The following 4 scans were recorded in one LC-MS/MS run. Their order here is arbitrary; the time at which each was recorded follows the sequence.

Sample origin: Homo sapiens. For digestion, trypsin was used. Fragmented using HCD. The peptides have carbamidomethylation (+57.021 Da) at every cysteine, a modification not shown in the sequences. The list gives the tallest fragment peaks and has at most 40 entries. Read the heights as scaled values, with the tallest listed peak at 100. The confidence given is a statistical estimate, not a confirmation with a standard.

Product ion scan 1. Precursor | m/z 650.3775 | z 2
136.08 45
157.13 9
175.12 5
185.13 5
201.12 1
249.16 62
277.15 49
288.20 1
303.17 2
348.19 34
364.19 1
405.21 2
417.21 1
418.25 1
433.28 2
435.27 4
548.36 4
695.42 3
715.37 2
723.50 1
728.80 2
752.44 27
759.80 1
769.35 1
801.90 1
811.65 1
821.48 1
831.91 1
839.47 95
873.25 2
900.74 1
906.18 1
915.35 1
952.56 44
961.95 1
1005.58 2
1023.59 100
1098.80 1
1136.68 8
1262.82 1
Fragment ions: 136.08: Imm-Y; 157.13: LA-CO internal; 175.12: y1; 185.13: LA internal; 201.12: IS internal; 249.16: a2; 277.15: b2; 288.20: y2; 348.19: b3; 405.21: ISGF internal; 435.27: y3; 548.36: y4; 695.42: y5; 752.44: y6; 839.47: y7; 952.56: y8; 1005.58: y9-H2O; 1023.59: y9; 1136.68: y10
Best candidate: YLAISGFLFLR
Reliability: almost certain
Eluted at 92.2 min

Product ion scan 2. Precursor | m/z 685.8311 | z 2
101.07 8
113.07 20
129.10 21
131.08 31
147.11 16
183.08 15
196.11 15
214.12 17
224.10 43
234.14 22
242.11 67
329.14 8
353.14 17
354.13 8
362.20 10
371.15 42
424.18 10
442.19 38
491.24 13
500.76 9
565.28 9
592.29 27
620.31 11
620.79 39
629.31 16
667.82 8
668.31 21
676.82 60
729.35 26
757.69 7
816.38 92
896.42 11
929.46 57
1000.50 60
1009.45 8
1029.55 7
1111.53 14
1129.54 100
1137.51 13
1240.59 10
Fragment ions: 101.07: Imm-Q; 129.10: y1-H2O; 147.11: y1; 214.12: a2; 224.10: b2-H2O; 234.14: y2; 242.11: b2; 353.14: b3-H2O; 354.13: b3-NH3; 362.20: y3; 371.15: b3; 424.18: b4-H2O; 442.19: b4; 491.24: y4; 500.76: y9++; 565.28: y10++; 592.29: y5; 620.31: y11-H2O++; 620.79: y11-NH3++; 629.31: y11++; 676.82: precursor-H2O++; 729.35: y6; 816.38: y7; 929.46: y8; 1000.50: y9; 1009.45: b9; 1111.53: y10-H2O; 1129.54: y10; 1137.51: b10
Best candidate: [Acetyl]-AQEALSHTEQSK
Reliability: almost certain
Eluted at 19.9 min

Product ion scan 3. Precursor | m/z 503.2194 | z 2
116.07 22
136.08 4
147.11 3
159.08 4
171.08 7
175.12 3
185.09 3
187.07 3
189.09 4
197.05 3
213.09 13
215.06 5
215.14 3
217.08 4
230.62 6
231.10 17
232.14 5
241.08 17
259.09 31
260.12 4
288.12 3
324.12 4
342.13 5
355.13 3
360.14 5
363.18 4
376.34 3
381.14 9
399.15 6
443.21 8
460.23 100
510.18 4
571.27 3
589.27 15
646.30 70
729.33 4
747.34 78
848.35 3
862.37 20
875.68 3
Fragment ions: 116.07: a1; 159.08: TG internal; 175.12: y1; 187.07: GE internal; 189.09: DT-CO internal; 217.08: DT internal; 230.62: y4++; 231.10: a2; 232.14: y2; 241.08: b2-H2O; 259.09: b2; 288.12: TGE internal; 342.13: b3-H2O; 360.14: b3; 363.18: y3; 399.15: b4-H2O; 443.21: y4-NH3; 460.23: y4; 571.27: y5-H2O; 589.27: y5; 646.30: y6; 729.33: y7-H2O; 747.34: y7; 862.37: y8
Best candidate: [Acetyl]-TDTGEPMGR
Reliability: almost certain
Eluted at 23.5 min

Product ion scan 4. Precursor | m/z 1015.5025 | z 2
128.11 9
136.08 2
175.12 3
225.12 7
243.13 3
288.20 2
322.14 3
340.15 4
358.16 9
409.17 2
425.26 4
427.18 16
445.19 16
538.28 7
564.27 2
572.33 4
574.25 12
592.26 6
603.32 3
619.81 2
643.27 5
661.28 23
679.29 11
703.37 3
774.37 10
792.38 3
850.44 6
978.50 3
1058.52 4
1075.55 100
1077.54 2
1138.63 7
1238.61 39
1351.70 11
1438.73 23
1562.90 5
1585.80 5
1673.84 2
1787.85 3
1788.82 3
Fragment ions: 128.11: a1; 136.08: Imm-Y; 175.12: y1; 225.12: b2-H2O; 243.13: b2; 288.20: y2; 322.14: SFS internal; 340.15: b3-H2O; 358.16: b3; 425.26: y3; 427.18: b4-H2O; 445.19: b4; 538.28: y8++; 564.27: a5; 572.33: y4; 574.25: b5-H2O; 592.26: b5; 619.81: y9++; 661.28: b6-H2O; 679.29: b6; 703.37: y5; 774.37: b7-H2O; 792.38: b7; 850.44: y6; 978.50: y7; 1058.52: y8-NH3; 1075.55: y8; 1238.61: y9; 1351.70: y10; 1438.73: y11; 1585.80: y12; 1787.85: y14
Best candidate: [Acetyl]-LSDSFSLYPQFMFHLR
Reliability: highly likely
Eluted at 88.0 min